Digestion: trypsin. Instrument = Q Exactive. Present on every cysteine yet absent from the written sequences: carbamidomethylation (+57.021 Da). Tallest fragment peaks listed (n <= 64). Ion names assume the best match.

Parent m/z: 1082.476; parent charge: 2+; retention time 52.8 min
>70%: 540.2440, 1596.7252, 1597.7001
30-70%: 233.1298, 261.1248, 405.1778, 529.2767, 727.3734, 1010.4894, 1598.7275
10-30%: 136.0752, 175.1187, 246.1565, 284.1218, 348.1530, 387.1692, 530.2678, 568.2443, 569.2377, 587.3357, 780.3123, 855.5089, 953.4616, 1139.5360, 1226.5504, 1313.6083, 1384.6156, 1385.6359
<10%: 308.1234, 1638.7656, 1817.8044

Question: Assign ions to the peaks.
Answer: 175.1187 -> y1 +R | 246.1565 -> y2 +A | 529.2767 -> y5 +PGE | 727.3734 -> y7 +PT | 953.4616 -> y9 +PE | 1010.4894 -> y10 +G | 1139.5360 -> y11 +E | 1226.5504 -> y12 +S | 1313.6083 -> y13 +S | 1384.6156 -> y14 +A | 1596.7252 -> y16 +PD | 261.1248 -> b2 +PY | 348.1530 -> b3 +S | 405.1778 -> b4 +G | 568.2443 -> b5 +Y | 780.3123 -> b7 +PD | 387.1692 -> b4-H2O | 233.1298 -> a2 | 540.2440 -> a5 | 284.1218 -> int. PDA | 308.1234 -> int. YSG | 136.0752 -> Y immonium

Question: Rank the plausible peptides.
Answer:
1. PYSGYPDASSEGPEPTPGEAR (confident)